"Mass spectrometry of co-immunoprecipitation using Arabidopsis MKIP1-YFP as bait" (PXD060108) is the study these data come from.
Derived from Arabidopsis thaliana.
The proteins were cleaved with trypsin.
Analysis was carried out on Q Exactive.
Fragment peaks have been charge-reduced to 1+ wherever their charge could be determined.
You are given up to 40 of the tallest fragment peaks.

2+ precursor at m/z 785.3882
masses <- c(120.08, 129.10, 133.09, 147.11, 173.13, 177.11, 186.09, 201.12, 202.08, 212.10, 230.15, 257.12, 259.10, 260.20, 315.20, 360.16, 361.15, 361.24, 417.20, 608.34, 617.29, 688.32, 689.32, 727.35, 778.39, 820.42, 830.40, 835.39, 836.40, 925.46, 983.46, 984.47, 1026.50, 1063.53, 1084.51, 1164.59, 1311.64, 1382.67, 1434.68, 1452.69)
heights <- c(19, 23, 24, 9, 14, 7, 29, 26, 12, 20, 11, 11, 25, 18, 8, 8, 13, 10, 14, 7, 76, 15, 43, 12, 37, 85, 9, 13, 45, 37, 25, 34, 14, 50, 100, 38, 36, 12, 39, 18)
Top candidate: SNGFTGSVPDFSNLK, fairly confident, 90%
Elemental formula: C69H104N18O24 | Intensity explained: 31% | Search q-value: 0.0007 | Observed mass: 1568.762 Da | Cleavage: one end was not made by the enzyme
Fragment matches:
120.08 Imm-F
129.10 y1-H2O
147.11 y1
202.08 b2
259.10 b3
260.20 y2
608.34 y5
820.42 y7
1063.53 y10
1164.59 y11
1311.64 y12